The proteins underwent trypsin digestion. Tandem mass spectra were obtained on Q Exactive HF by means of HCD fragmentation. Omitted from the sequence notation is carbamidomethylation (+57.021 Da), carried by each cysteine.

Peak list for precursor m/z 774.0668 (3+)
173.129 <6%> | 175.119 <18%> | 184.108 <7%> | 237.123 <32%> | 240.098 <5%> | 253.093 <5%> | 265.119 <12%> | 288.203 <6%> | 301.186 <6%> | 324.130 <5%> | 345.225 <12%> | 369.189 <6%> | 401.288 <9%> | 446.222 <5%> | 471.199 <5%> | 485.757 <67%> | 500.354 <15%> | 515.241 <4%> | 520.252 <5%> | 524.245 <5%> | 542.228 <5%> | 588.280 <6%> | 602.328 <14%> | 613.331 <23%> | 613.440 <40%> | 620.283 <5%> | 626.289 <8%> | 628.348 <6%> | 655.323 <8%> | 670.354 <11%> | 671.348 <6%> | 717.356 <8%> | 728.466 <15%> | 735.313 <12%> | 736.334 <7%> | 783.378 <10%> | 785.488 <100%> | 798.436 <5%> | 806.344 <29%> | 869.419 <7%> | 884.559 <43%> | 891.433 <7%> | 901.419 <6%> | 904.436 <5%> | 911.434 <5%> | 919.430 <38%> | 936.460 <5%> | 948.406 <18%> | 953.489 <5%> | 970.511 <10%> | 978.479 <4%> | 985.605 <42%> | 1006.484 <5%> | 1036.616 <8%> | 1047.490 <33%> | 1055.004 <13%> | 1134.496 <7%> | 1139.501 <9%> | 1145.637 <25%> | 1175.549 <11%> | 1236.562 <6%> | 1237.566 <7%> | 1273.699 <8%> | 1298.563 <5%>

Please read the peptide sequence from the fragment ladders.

Precursor (3+) at m/z 774.0668: neutral mass 2319.179 Da.

Start at 19.018 (water plus a proton) and follow the y series from the C-terminus:
y1 175.119: +156.101 = R
y2 288.203: +113.084 = L/I
y3 401.288: +113.085 = L/I
y4 500.354: +99.066 = V
y5 613.440: +113.086 = L/I
y6 728.466: +115.026 = D
y7 785.488: +57.022 = G
y8 884.559: +99.071 = V
y9 985.605: +101.046 = T
y10 1145.637: +160.032 = C(+57.02)
y11 1273.699: +128.062 = Q
Between the last y ion and the whole peptide (MH+): 1046.49 = a gap (residues unknown)

b ions: N-terminus first, starting mass one proton (1.007):
b2 265.119: +264.112 = possibly T + Y (order not shown)
b? 620.283: +355.164 = a gap (residues unknown)
b? 735.313: +115.030 = D
b? 806.344: +71.031 = A
b? 919.430: +113.086 = L/I
b? 1047.490: +128.060 = Q
b? 1175.549: +128.059 = Q

Sequence with mass gaps: <264.112><355.164>DALQQCTVGDLVLLR. Each L may be isoleucine.

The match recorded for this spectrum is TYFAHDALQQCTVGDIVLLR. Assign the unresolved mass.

The gap of 264.112 is TY, calculated 264.111.
The gap of 355.164 is FAH, calculated 355.164.
Its calculated mass is 2319.168 Da, and the precursor gives 2319.179.

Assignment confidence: almost certain
Fragment matches:
- y(1)+, 175.12
- y(2)+, 288.20
- y(3)+, 401.29
- y(4)+, 500.35
- y(5)+, 613.44
- y(6)+, 728.47
- y(7)+, 785.49
- y(8)+, 884.56
- y(9)+, 985.61
- y(10)+, 1145.64
- y(11)+, 1273.70
- b(2)+, 265.12
- b(5)+, 620.28
- b(6)+, 735.31
- b(7)+, 806.34
- b(8)+, 919.43
- b(9)+, 1047.49
- b(9)++, 524.25
- b(10)+, 1175.55
- b(10)++, 588.28
- y(11)-H2O++, 628.35
- b(8)-H2O+, 901.42
- b(9)-H2O++, 515.24
- a(2)+, 237.12
- a(8)+, 891.43
- HD internal, 253.09
- AHD internal, 324.13
- FAHD internal, 471.20